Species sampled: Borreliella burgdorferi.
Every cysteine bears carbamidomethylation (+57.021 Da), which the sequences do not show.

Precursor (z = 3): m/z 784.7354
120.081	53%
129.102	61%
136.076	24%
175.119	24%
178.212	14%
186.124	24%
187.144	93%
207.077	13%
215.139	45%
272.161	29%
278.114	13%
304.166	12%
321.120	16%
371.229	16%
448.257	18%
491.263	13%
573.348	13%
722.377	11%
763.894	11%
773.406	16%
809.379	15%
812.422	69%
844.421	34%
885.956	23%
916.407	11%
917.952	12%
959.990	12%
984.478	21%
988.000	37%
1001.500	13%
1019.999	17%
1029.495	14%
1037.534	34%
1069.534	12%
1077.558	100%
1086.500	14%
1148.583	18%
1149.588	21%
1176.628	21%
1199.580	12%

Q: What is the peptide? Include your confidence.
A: TIVGFFPM[+15.9949]LSEIPSEDRIER (confidence 0.99)

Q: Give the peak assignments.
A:
175.119 y1
304.166 y2
573.348 y4
1001.500 y8
722.377 y12(2+)
844.421 y14(2+)
917.952 y15(2+)
1019.999 y17(2+)
1069.534 y18(2+)
215.139 b2
371.229 b4
984.478 y8-NH3
812.422 y14-CH4SO(2+)
885.956 y15-CH4SO(2+)
988.000 y17-CH4SO(2+)
1037.534 y18-CH4SO(2+)
187.144 a2
120.081 F immonium

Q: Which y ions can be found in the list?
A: y1, y2, y4, y8, y12, y14, y15, y17 and y18.

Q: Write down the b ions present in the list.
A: b2 and b4.

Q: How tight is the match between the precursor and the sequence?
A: Calculated m/z 784.7350 implies an error of +0.5 ppm.